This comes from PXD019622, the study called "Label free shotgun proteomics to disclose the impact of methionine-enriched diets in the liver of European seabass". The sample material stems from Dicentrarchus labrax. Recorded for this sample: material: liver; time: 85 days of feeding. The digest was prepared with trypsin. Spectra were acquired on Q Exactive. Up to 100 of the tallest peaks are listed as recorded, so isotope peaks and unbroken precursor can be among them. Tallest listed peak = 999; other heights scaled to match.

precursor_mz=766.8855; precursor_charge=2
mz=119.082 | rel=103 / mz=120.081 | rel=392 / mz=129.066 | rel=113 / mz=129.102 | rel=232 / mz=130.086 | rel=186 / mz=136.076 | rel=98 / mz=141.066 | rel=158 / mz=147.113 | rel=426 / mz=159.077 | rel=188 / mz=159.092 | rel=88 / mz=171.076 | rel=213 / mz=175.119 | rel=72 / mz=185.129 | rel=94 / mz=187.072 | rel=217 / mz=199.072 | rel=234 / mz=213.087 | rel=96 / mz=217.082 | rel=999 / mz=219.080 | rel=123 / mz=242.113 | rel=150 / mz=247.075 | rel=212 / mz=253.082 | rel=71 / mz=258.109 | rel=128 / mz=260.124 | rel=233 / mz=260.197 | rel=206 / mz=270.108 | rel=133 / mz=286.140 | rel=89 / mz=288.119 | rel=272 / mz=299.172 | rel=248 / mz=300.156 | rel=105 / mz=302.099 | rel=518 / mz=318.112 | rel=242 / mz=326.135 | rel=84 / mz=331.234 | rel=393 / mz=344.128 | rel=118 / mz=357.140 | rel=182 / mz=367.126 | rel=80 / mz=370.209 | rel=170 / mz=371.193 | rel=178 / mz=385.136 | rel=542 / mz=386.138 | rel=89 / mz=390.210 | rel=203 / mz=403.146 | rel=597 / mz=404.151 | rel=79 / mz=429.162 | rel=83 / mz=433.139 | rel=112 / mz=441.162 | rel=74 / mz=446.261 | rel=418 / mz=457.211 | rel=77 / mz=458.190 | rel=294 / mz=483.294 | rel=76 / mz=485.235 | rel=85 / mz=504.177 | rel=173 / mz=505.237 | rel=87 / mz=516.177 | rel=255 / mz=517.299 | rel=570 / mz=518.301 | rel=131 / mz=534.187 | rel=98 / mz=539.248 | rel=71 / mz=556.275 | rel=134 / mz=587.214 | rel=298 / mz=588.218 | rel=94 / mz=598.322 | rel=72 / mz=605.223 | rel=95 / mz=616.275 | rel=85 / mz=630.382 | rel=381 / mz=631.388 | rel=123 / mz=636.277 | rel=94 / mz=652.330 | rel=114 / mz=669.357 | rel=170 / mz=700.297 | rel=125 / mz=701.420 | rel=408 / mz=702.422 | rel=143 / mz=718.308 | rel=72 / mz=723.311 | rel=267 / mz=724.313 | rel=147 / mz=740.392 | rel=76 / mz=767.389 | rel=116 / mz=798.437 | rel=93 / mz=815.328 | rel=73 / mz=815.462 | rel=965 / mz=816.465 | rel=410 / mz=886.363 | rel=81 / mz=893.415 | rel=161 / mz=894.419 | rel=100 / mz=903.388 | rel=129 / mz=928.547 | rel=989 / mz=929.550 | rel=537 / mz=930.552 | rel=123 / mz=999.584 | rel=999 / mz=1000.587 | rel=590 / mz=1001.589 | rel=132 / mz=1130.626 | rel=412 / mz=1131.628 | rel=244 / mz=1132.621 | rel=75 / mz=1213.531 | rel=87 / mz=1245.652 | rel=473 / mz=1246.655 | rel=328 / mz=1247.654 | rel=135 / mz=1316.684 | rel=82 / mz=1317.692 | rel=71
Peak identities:
y10: 999.584
b2: 217.082
y9: 928.547
y8: 815.462
b4: 403.146
y10 isotope: 1000.587
y5: 517.299
b4-H2O: 385.136
y9 isotope: 929.550
internal-N(+0.98)AD: 302.099
y12: 1245.652
y1: 147.113
y4: 446.261
y11: 1130.626
y8 isotope: 816.465
y7: 701.420
y3: 331.234
y6: 630.382
y12 isotope: 1246.655
b6-H2O: 587.214
b3: 288.119
b5-H2O: 516.177
internal-ALN: 299.172
y11 isotope: 1131.628
internal-ADM: 318.112
b2-H2O: 199.072
a3: 260.124
y1-H2O: 129.102
internal-N(+0.98)A: 187.072
internal-DM: 247.075
y2: 260.197
internal-N(+0.98)A-CO: 159.077
y1-NH3: 130.086
internal-ALAD: 371.193
internal-ALNA: 370.209
y7 isotope: 702.422
y12 2nd isotope: 1247.654
b3-H2O: 270.108
y10 2nd isotope: 1001.589
y5 isotope: 518.301
b9: 903.388
internal-ADA: 258.109
b7-H2O: 700.297
internal-DM-CO: 219.080
y6 isotope: 631.388
y9 2nd isotope: 930.552
internal-N(+0.98)ADM: 433.139
internal-LAD: 300.156
b5: 534.187
b6: 605.223
internal-AL: 185.129
b6-H2O isotope: 588.218
y8-NH3: 798.437
b4-H2O isotope: 386.138
y13: 1316.684
b9-NH3: 886.363
b4 isotope: 404.151
y11 2nd isotope: 1132.621
b8-NH3: 815.328
b7: 718.308
y13 isotope: 1317.692
Top hit: TN(+0.98)ADMALNALADALK, 0.95
PTMs: deamidation on N2
Elemental formula: C64H109N17O24S
Monoisotopic mass: 1531.7552 Da
Error: +0.8 ppm
Backbone bonds with an ion: 13 of 14
Observed mass: 1531.756 Da